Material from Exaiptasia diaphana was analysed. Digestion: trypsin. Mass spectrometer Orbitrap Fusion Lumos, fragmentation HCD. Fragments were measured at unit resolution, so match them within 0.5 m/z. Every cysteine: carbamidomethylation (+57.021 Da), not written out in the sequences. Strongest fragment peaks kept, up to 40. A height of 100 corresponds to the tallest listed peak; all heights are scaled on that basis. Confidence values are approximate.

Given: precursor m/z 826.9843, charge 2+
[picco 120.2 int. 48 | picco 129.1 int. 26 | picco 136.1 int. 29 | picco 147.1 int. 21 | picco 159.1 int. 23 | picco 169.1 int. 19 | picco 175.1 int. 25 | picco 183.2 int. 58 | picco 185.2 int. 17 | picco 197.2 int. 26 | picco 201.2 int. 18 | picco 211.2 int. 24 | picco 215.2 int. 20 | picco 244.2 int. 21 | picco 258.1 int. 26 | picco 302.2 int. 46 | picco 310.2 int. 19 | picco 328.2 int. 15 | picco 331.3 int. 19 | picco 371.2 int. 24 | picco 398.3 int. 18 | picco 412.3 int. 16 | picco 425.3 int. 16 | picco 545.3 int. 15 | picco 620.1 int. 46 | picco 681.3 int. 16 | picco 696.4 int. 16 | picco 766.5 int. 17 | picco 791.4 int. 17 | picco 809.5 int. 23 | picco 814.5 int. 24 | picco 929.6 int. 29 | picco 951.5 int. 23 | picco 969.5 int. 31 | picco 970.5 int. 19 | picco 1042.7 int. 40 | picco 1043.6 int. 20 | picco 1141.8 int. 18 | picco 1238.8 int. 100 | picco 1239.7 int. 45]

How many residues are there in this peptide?
16 residues.

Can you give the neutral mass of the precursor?
1651.954 Da, i.e. (m/z − 1.00728) × 2.

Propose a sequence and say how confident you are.
GFPLPVIDGITLVSPK [almost certain, 99%]

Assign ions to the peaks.
120.2 is Imm-F, 129.1 is y1-H2O, 147.1 is y1, 244.2 is y2, 302.2 is b3, 331.3 is y3, 398.3 is b4-NH3, 412.3 is y4-H2O, 620.1 is y12 2+, 696.4 is a7, 814.5 is y8, 929.6 is y9, 1042.7 is y10, 1043.6 is y10 iso1, 1141.8 is y11, 1238.8 is y12, 1239.7 is y12 iso1

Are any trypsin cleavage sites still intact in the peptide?
Zero missed sites.

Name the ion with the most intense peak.
The peak at m/z 1238.8 comes from y12, that is, the last 12 residues (PVIDGITLVSPK), charge 1+.